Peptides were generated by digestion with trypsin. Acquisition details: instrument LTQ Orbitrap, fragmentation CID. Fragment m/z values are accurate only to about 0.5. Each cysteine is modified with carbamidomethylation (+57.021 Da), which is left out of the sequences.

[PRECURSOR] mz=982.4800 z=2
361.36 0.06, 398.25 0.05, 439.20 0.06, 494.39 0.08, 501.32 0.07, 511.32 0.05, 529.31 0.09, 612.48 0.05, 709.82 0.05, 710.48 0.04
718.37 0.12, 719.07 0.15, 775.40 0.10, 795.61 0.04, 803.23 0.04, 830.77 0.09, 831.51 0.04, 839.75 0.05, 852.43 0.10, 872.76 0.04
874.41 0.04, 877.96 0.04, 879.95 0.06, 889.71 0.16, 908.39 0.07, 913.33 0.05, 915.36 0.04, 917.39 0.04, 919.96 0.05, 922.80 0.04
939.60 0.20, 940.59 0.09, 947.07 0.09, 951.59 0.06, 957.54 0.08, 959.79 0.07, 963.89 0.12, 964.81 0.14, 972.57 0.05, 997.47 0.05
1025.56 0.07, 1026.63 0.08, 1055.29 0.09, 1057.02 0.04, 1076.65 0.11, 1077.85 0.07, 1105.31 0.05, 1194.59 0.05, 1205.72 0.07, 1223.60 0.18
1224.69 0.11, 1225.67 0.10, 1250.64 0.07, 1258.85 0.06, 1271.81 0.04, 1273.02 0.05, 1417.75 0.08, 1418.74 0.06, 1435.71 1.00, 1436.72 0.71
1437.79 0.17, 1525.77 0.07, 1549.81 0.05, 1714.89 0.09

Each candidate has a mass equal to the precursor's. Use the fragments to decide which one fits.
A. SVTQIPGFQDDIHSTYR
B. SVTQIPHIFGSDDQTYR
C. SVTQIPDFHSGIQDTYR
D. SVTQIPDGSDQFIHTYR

Result: C, SVTQIPDFHSGIQDTYR. Compare the matched b and y ions: 7 for A, 6 for B, 13 for C and 9 for D.

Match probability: 99%
Assigned peaks: b_4-H2O at 398.25, y_3 at 439.20, a_5 at 501.32, b_5-H2O at 511.32, b_5 at 529.31, y_10 2+ at 612.48, y_12 2+ at 718.37, y_7 at 852.43, y_15 2+ at 889.71, y_8 at 939.60, y_8 isotope at 940.59, a_9 at 997.47, b_9 at 1025.56, y_9 at 1076.65, y_9 isotope at 1077.85, y_10-H2O at 1205.72, y_10 at 1223.60, y_10 isotope at 1224.69, y_12-H2O at 1417.75, y_12 at 1435.71, y_12 isotope at 1436.72, b_14 at 1525.77